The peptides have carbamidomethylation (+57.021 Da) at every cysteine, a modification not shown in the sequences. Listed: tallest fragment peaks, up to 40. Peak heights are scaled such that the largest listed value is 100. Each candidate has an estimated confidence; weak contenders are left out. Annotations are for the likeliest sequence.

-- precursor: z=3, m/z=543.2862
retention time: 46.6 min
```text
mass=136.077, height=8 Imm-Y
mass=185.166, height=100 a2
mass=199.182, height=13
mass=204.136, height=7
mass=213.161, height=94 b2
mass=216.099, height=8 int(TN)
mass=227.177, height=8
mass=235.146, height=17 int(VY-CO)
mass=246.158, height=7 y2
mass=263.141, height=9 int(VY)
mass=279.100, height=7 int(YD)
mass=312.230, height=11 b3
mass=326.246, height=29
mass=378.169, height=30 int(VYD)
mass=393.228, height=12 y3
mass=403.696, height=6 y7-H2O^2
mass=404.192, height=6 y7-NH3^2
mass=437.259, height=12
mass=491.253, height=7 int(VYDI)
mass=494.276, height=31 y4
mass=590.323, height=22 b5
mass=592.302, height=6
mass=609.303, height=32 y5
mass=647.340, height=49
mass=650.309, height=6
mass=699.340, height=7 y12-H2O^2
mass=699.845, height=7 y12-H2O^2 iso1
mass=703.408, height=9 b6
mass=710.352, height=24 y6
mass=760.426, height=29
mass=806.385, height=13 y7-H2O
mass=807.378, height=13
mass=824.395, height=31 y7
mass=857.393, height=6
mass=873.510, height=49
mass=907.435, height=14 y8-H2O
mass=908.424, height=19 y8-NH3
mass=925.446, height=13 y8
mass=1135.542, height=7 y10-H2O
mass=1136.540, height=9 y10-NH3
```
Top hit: IVVYDITNTDTFAR
Certainty: 0.99
PTMs: none; Molecular formula: C73H114N18O24; Theoretical neutral mass: 1626.8253 Da; Precursor error: +7.0 ppm; Share of listed intensity explained: 71%; Bonds covered: 10 of 13; Protein: Ras-related protein Rab-5C (RAB5C, P51148)

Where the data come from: The sample was prepared from Homo sapiens. Ions fragmented via HCD.